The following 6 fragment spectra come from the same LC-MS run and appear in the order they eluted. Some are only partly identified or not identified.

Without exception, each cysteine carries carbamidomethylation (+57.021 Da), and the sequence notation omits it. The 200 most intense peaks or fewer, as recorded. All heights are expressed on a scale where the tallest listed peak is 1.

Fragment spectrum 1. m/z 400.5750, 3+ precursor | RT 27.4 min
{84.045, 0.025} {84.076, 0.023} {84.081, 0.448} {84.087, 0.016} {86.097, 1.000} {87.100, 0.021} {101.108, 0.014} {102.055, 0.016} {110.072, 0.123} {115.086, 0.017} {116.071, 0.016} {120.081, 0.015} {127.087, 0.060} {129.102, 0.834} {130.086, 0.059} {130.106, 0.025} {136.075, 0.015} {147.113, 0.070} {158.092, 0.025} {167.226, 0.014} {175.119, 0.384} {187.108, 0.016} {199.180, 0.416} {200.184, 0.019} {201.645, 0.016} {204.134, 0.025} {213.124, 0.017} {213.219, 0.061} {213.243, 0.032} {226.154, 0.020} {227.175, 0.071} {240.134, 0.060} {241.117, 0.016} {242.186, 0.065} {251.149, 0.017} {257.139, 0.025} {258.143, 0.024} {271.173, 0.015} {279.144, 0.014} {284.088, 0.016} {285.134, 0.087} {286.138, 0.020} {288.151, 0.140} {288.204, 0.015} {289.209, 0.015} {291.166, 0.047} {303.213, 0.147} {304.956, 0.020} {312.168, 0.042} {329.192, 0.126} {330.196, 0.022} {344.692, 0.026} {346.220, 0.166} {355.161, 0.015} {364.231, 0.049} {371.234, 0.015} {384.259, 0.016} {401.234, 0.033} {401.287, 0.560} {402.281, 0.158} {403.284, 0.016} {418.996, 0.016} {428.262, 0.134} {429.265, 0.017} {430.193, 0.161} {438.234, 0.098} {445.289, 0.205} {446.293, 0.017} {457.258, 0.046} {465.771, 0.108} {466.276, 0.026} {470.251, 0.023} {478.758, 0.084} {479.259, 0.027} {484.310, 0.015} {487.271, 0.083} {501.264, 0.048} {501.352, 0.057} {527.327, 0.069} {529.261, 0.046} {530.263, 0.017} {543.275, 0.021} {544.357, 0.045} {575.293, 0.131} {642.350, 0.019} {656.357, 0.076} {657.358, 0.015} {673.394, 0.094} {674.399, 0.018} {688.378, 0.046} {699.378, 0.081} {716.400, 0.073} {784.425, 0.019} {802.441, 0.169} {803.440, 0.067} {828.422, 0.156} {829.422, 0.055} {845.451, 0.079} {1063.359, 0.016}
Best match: none found

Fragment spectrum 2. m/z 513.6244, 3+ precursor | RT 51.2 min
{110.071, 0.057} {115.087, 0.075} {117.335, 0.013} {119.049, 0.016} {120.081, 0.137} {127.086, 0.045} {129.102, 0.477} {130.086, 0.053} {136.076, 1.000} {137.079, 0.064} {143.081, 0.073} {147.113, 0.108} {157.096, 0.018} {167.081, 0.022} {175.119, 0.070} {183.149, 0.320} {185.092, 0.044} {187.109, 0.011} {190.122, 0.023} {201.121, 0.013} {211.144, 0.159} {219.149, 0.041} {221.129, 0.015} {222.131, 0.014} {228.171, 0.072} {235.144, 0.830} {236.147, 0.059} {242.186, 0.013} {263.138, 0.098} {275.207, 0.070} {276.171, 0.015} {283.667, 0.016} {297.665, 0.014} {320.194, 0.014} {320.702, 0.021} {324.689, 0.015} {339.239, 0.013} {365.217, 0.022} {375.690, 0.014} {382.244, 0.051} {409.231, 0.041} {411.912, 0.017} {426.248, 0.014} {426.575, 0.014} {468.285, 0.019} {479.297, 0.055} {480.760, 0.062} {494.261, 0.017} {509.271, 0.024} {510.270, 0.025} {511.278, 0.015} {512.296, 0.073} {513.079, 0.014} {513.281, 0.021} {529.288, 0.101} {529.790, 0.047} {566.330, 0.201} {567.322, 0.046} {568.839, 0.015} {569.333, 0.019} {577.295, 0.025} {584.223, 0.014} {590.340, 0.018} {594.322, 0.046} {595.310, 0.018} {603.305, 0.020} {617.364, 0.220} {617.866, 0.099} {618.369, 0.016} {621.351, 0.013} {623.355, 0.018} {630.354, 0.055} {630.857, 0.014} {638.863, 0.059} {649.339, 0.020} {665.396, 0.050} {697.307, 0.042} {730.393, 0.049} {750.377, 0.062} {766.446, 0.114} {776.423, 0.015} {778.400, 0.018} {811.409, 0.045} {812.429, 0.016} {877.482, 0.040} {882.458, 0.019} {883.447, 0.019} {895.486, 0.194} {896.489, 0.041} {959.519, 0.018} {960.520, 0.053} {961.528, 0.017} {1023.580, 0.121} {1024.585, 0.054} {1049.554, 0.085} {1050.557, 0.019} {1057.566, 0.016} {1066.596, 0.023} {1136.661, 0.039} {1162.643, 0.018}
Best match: YVPLK[Carbamyl]ETVSGFKK, 50% / [Carbamyl]-YVPLKETVSGFKK, 30%
Interpreted peaks (best match): 147.113 y1+, 275.207 y2+, 479.297 y4+, 566.330 y5+, 283.667 y5++, 665.396 y6+, 766.446 y7+, 895.486 y8+, 1066.596 y9+, 590.340 y10++, 638.863 y11++, 426.248 y11+++, 263.138 b2+, 129.102 y1-H2O+, 130.086 y1-NH3+, 324.689 y6-NH3++, 877.482 y8-H2O+, 1049.554 y9-NH3+, 1162.643 y10-NH3+, 630.354 y11-NH3++, 235.144 a2+, 183.149 internal PL-CO, 187.109 internal VS, 201.121 internal TV, 211.144 internal PL, 276.171 internal FK, 382.244 internal PLK[Carbamyl], 120.081 imm F, 136.076 imm Y, 137.079 imm Y 13C, 236.147 a2+ 13C, 630.857 y11-NH3++ 13C, 896.489 y8+ 13C, 1050.557 y9-NH3+ 13C

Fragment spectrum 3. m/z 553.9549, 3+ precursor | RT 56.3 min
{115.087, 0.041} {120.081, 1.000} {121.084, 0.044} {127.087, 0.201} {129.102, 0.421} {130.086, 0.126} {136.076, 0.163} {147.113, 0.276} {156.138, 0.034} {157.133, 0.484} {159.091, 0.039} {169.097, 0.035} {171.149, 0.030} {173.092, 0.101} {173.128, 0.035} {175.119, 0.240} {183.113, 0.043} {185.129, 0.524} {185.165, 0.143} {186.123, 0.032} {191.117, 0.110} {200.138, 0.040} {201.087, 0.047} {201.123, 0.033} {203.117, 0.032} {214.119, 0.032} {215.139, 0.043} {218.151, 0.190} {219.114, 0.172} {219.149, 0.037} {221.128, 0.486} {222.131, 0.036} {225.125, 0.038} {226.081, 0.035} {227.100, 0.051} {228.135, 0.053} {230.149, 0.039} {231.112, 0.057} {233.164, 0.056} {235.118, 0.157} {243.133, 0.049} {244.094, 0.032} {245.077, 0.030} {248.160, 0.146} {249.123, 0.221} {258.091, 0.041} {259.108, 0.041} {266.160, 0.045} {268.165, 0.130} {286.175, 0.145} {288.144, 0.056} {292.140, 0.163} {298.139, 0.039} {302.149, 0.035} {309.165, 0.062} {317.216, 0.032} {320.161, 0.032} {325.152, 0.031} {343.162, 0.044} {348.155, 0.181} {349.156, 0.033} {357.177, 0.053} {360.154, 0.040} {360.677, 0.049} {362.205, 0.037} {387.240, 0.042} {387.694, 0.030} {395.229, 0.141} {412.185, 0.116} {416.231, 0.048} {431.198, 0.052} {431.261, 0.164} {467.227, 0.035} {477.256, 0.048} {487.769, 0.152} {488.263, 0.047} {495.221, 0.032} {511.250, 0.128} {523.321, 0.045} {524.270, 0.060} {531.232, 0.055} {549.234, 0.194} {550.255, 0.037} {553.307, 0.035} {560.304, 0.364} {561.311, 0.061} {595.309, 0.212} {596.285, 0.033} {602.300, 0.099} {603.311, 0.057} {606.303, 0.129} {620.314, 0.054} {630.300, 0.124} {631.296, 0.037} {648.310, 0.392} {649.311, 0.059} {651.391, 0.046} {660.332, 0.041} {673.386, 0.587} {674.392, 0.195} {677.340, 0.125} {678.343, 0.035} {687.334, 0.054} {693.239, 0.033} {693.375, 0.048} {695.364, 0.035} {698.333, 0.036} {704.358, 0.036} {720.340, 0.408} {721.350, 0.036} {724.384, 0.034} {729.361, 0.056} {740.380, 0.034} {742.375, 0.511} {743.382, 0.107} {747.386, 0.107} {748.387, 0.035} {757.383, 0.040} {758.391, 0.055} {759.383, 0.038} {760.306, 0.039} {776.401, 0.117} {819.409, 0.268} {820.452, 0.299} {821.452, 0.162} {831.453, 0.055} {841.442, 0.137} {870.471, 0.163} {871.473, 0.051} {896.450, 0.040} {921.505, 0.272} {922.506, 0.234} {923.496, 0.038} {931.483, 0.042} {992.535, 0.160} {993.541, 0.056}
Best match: K[Carbamyl]HPAENVVFAEFTK, 90%
Interpreted peaks: 147.113 y1+, 248.160 y2+, 395.229 y3+, 524.270 y4+, 595.309 y5+, 742.375 y6+, 841.442 y7+, 309.165 b2+, 477.256 b4+, 606.303 b5+, 720.340 b6+, 360.677 b6++, 819.409 b7+, 757.383 b13++, 129.102 y1-H2O+, 130.086 y1-NH3+, 230.149 y2-H2O+, 923.496 y8-NH3+, 292.140 b2-NH3+, 698.333 b12-NH3++, 298.139 internal PAE, 325.152 internal ENV-H2O, 343.162 internal ENV, 348.155 internal FAE, 412.185 internal PAEN, 495.221 internal FAEF, 511.250 internal PAENV, 120.081 imm F, 121.084 imm F 13C, 349.156 internal FAE 13C, 721.350 b6+ 13C, 743.382 y6+ 13C

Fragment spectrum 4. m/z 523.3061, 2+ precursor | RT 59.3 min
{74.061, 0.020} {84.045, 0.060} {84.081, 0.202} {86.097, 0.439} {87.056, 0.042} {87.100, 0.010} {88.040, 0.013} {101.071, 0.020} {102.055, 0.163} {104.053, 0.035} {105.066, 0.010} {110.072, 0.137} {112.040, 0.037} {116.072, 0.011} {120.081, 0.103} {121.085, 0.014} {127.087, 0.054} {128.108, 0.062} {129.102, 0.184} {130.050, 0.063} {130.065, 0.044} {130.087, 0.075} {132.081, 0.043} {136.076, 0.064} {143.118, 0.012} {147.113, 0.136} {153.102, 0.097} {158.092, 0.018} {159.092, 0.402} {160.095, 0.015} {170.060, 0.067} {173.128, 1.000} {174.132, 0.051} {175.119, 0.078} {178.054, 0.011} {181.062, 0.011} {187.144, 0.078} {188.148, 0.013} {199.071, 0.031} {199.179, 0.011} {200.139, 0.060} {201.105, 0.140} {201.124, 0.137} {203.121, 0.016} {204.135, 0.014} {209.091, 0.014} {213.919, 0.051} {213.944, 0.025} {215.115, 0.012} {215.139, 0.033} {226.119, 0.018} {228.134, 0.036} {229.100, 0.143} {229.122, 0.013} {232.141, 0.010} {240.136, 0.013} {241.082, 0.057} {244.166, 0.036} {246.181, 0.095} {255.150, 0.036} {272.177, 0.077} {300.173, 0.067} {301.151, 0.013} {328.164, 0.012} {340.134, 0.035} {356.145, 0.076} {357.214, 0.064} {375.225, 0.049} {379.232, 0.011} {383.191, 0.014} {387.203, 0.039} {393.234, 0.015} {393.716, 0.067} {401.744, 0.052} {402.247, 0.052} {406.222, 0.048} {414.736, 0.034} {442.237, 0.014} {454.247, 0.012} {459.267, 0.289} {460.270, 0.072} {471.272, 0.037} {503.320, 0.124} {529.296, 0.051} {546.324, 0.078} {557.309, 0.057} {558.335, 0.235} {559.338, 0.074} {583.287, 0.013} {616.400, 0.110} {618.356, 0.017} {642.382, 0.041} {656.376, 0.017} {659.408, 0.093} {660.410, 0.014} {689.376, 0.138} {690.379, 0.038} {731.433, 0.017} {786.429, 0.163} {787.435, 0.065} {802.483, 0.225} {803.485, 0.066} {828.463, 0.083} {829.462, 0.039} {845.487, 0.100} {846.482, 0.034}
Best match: SIWLK[Carbamyl]EVK, 90%
Interpreted peaks: 147.113 y1+, 246.181 y2+, 375.225 y3+, 546.324 y4+, 659.408 y5+, 845.487 y6+, 201.124 b2+, 387.203 b3+, 129.102 y1-H2O+, 130.087 y1-NH3+, 357.214 y3-H2O+, 529.296 y4-NH3+, 642.382 y5-NH3+, 828.463 y6-NH3+, 414.736 y6-NH3++, 471.272 y7-NH3++, 173.128 a2+, 84.045 imm E-H2O, 84.081 imm K-NH3, 86.097 imm L/I, 102.055 imm E, 159.092 imm W, 87.100 imm L/I 13C, 160.095 imm W 13C, 174.132 a2+ 13C, 660.410 y5+ 13C, 829.462 y6-NH3+ 13C

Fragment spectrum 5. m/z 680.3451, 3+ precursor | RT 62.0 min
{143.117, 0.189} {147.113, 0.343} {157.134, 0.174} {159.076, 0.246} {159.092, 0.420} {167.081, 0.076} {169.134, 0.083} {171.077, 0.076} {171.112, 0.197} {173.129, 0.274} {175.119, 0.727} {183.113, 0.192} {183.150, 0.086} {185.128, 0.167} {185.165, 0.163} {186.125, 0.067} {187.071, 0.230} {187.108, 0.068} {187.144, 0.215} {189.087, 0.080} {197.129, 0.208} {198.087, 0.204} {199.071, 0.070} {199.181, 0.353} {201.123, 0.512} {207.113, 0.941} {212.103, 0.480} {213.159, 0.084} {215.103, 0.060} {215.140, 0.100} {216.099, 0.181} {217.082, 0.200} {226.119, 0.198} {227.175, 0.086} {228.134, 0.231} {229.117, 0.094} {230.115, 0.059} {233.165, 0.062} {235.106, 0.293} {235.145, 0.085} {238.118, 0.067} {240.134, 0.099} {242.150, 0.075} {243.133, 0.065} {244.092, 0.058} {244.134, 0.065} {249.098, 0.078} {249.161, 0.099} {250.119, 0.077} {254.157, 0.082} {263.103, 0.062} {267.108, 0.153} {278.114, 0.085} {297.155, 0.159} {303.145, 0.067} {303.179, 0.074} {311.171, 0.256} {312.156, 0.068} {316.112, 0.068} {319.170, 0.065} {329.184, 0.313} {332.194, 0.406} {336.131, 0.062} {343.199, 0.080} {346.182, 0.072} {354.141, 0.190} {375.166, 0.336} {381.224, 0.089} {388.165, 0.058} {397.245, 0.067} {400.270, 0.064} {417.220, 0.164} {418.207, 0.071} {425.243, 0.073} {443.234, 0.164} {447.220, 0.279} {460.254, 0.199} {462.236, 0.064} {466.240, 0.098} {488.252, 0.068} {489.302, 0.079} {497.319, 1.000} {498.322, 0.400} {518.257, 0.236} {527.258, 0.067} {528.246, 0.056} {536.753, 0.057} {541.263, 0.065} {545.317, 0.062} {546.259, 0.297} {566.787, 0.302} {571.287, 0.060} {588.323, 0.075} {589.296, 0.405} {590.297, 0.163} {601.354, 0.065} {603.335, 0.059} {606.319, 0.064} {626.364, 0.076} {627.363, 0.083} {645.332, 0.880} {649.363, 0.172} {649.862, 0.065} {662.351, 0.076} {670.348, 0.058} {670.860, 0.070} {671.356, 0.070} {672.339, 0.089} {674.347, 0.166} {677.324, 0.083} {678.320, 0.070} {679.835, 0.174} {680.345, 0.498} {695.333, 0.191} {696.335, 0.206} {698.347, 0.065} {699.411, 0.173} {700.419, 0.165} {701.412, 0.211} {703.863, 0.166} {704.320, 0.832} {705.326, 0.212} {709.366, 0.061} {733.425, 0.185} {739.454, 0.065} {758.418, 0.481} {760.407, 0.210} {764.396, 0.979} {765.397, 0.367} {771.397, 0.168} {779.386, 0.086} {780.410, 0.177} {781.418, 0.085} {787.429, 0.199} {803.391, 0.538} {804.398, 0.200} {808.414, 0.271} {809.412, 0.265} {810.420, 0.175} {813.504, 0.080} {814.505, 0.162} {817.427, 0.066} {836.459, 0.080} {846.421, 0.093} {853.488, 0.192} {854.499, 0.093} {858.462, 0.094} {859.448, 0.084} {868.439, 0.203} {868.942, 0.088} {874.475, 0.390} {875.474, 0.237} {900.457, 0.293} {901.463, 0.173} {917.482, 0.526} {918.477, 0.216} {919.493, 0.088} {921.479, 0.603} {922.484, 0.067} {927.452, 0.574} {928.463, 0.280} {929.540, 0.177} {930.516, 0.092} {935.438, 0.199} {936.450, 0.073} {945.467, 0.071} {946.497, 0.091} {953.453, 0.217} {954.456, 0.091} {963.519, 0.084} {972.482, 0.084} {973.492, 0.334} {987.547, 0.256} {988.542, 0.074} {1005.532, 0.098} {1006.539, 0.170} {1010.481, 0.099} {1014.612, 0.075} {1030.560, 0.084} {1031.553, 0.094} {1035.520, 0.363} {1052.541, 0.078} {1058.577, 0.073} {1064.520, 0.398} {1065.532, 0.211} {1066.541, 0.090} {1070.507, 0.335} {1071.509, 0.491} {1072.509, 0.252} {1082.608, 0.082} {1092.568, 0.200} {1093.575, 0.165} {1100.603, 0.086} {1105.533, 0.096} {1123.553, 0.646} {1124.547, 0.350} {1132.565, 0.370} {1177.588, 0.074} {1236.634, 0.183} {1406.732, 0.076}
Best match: LAWVGHDSSIGIVDAAN[Deamidated]GQK, 99%
Interpreted peaks: 147.113 y1+, 332.194 y3+, 447.220 y4+, 518.257 y5+, 589.296 y6+, 704.320 y7+, 803.391 y8+, 973.492 y10+, 185.128 b2+, 779.386 b7+, 953.453 b9+, 1123.553 b11+, 1236.634 b12+, 935.438 b9-H2O+, 1105.533 b11-H2O+, 157.134 a2+, 674.347 p-H2O+++, 680.345 p+++, 244.092 internal AN[Deamidated]G, 159.092 imm W, 590.297 y6+ 13C, 705.326 y7+ 13C, 804.398 y8+ 13C, 936.450 b9-H2O+ 13C, 954.456 b9+ 13C, 1124.547 b11+ 13C

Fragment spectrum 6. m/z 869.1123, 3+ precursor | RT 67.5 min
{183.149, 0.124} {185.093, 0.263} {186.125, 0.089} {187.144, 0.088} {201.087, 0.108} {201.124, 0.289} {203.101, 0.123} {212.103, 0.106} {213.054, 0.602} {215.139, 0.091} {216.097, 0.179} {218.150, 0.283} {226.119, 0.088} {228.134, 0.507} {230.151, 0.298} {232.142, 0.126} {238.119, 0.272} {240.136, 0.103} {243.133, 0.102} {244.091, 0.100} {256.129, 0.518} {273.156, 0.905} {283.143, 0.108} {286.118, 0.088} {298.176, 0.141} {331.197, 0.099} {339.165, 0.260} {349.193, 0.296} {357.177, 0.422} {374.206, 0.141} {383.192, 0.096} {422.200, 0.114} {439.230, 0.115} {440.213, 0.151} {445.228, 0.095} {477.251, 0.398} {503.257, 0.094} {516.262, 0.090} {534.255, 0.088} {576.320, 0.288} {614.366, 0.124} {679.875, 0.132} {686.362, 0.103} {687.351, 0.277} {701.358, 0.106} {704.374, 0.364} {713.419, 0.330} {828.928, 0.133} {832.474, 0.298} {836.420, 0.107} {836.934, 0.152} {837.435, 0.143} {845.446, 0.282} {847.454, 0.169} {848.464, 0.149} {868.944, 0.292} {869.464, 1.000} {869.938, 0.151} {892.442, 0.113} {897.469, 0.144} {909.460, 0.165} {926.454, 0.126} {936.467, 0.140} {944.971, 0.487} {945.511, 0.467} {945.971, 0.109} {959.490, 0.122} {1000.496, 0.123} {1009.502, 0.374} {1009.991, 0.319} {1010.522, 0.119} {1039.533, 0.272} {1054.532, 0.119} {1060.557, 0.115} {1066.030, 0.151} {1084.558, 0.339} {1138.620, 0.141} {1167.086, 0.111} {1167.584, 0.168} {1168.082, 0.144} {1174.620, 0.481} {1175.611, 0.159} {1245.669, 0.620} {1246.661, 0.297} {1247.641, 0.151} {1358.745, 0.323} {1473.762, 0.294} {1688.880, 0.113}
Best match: TK[Carbamyl]TTLEAENTDLANDLKQVQMAK, 90%
Interpreted peaks: 218.150 y2+, 349.193 y3+, 477.251 y4+, 576.320 y5+, 704.374 y6+, 832.474 y7+, 1174.620 y10+, 1245.669 y11+, 1358.745 y12+, 679.875 y12++, 1473.762 y13+, 1688.880 y15+, 909.460 y16++, 944.971 y17++, 1009.502 y18++, 1066.030 y19++, 1167.086 y21++, 273.156 b2+, 374.206 b3+, 516.262 b9++, 201.124 y2-NH3+, 687.351 y6-NH3+, 836.420 y15-NH3++, 936.467 y17-NH3++, 1000.496 y18-H2O++, 256.129 b2-NH3+, 357.177 b3-NH3+, 185.093 internal TT-H2O, 187.144 internal TL-CO, 201.087 internal EA, 203.101 internal TT, 215.139 internal TL, 216.097 internal NT, 228.134 internal QV, 243.133 internal LE, 244.091 internal EN, 445.228 internal TTLE, 1167.584 y21++ 13C, 1168.082 y21++ 13C2

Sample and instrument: The sample is from Dreissena polymorpha. Peptides were produced with trypsin as the protease. The instrument used was Q Exactive.